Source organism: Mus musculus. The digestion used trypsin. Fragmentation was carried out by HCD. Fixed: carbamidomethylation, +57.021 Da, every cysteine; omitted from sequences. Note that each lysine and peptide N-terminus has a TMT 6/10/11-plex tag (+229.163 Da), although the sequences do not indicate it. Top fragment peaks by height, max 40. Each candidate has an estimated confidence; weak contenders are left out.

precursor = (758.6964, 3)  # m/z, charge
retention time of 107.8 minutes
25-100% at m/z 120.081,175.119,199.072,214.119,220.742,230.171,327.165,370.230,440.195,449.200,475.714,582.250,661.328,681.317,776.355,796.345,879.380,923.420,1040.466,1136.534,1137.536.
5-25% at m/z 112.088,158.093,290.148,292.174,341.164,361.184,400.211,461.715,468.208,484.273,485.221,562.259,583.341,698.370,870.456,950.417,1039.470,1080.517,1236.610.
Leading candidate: GT[Phospho]GGVDTAAVGGVFDVSNADR
Estimated confidence: very high, 99%
Modified residues: phosphorylation on T2
Monoisotopic mass: 2273.0528 Da
Backbone bonds with an ion: 13 of 20
Source protein: Creatine kinase B-type (Ckb, Q04447)
Species: Mus musculus
Measured neutral mass: 2273.067 Da
Stretches of unproven order: G1-T2, T7-A9, G11-V13, S17-N18
Fragment ions: 112.088 is imm(R-NH3); 120.081 is imm(F); 158.093 is y1-NH3; 175.119 is y1; 214.119 is internal GGV; 230.171 is tag ion; 290.148 is y2; 361.184 is y3; 370.230 is b2-H3PO4; 468.208 is b2; 484.273 is b4-H3PO4; 562.259 is y5; 582.250 is b4; 583.341 is b5-H3PO4; 661.328 is y6; 681.317 is b5; 698.370 is b6-H3PO4; 776.355 is y7; 796.345 is b6; 870.456 is b8-H3PO4; 879.380 is b7-H2O; 923.420 is y8; 950.417 is b8-H2O; 1039.470 is b9; 1136.534 is y11; 1137.536 is prec++